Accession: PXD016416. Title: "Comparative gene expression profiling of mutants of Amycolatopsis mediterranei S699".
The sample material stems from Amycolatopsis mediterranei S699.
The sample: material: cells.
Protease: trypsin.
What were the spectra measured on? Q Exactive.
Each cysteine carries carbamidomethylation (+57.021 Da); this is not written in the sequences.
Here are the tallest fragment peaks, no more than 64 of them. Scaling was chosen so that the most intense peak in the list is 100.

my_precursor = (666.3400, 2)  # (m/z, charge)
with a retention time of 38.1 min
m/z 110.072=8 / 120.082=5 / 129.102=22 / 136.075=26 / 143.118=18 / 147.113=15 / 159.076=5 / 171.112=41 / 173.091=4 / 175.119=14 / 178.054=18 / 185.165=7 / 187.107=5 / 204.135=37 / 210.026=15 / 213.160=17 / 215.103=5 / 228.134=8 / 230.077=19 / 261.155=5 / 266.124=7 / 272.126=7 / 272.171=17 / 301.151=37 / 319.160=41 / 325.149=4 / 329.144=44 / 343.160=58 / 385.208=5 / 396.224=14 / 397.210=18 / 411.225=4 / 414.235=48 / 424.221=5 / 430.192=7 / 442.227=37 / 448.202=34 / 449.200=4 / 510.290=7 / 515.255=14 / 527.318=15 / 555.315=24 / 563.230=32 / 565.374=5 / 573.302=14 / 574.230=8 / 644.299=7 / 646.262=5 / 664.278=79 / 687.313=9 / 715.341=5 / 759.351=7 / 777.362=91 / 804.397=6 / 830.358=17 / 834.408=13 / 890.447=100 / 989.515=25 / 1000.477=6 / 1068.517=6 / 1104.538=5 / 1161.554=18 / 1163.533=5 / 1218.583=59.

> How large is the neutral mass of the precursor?
Result 1330.665 Da; calc: (m/z − 1.00728) × 2.

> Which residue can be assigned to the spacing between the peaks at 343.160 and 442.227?
The difference is 99.067, which corresponds to valine (V), residue mass 99.068.

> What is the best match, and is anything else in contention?
IGGDVLLTDEN[Deamidated]GK
Confidence: very strong, 99%

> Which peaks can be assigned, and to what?
147.11 y_1 | 204.14 y_2 | 319.16 y_3 | 448.20 y_4 | 563.23 y_5 | 664.28 y_6 | 777.36 y_7 | 890.45 y_8 | 989.52 y_9 | 1104.54 y_10 | 1161.55 y_11 | 1218.58 y_12 | 171.11 b_2 | 228.13 b_3 | 343.16 b_4 | 442.23 b_5 | 555.32 b_6 | 129.10 y_1-H2O | 187.11 y_2-NH3 | 301.15 y_3-H2O | 430.19 y_4-H2O | 646.26 y_6-H2O | 759.35 y_7-H2O | 325.15 b_4-H2O | 424.22 b_5-H2O | 143.12 a_2 | 414.24 a_5 | 527.32 a_6 | 185.17 internal VL-CO | 213.16 internal VL | 215.10 internal DV | 230.08 internal GGD | 272.13 internal GDV | 329.14 internal GGDV | 385.21 internal GDVL

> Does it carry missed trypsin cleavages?
Count: 0.

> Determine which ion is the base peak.
m/z 890.447, ion y_8, the last 8 residues (LLTDENGK), charge 1+.